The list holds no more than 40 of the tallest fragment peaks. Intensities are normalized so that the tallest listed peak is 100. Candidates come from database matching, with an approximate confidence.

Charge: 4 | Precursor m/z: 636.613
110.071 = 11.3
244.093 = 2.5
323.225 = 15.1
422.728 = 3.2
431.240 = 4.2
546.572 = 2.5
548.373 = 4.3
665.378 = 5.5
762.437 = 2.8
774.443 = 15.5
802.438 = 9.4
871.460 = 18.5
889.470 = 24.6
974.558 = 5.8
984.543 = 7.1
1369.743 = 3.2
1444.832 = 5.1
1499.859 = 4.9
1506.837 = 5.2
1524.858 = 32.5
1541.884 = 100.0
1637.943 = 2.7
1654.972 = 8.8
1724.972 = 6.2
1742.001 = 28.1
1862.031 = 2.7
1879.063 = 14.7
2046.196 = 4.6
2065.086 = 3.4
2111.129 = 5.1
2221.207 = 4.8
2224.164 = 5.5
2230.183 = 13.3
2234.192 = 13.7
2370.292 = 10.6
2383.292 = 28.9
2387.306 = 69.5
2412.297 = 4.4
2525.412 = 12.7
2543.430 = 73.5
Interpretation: [+304.2071]-SSSVHSIPSTANRPNRPK[+304.2071]
Certainty: 0.90
Close rivals: nothing close
PTMs: a TMTpro tag on the N-terminus and a TMTpro tag on K18; Elemental formula: C96[13C]14H185N31[15N]4O33; Calculated mass: 2542.4225 Da; Neutral mass: 2542.423 Da
Annotated peaks:
- immonium H, 110.071
- y2, 548.373
- b4, 665.378
- y11-H2O++, 762.437
- a5, 774.443
- b5, 802.438
- b6-H2O, 871.460
- b6, 889.470
- b7-H2O, 984.543
- y10, 1444.832
- y11-NH3, 1524.858
- y11, 1541.884
- y12-NH3, 1637.943
- y12, 1654.972
- y13-NH3, 1724.972
- y13, 1742.001
- y14-NH3, 1862.031
- y14, 1879.063
- parent, 2543.430

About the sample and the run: organism=Rattus norvegicus. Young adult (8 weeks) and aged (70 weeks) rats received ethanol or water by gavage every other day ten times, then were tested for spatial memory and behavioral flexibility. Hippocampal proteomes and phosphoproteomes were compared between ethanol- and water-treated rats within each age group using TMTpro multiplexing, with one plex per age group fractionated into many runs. Recorded for this sample: material: hippocampus; time: young adult (8 weeks old at start); tmt mix: ethanol gavage and water gavage rats; fraction: 11. The protease used was trypsin. Note that the instrument was Q Exactive HF.